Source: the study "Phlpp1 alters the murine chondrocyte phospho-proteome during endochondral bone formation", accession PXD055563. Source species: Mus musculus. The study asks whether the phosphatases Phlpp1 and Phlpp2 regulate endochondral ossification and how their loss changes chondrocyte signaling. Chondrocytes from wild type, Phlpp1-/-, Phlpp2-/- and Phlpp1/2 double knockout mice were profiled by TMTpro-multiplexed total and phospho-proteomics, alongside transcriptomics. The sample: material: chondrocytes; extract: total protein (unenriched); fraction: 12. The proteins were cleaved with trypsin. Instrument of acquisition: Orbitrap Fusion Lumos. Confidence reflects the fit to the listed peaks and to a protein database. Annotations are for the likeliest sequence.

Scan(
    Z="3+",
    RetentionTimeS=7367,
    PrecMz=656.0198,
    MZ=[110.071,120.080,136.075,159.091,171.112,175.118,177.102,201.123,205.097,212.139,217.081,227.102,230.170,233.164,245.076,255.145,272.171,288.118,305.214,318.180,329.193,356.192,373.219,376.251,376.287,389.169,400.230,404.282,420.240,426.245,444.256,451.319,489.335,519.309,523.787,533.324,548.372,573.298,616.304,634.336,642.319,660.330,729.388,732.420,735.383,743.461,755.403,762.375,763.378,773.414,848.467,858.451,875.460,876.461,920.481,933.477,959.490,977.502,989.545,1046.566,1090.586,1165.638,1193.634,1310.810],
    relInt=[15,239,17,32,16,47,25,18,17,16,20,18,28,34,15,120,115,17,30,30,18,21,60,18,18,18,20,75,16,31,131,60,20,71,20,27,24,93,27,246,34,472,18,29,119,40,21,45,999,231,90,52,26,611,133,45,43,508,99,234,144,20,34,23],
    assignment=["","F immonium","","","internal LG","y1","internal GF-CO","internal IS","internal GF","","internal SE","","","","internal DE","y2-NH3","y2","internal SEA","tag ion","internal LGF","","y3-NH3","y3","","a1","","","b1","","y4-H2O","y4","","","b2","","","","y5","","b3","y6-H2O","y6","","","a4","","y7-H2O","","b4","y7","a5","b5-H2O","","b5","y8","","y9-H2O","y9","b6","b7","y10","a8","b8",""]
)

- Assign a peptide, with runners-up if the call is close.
  [TMTpro]-VDDEILGFISEATPR
ID confidence: confident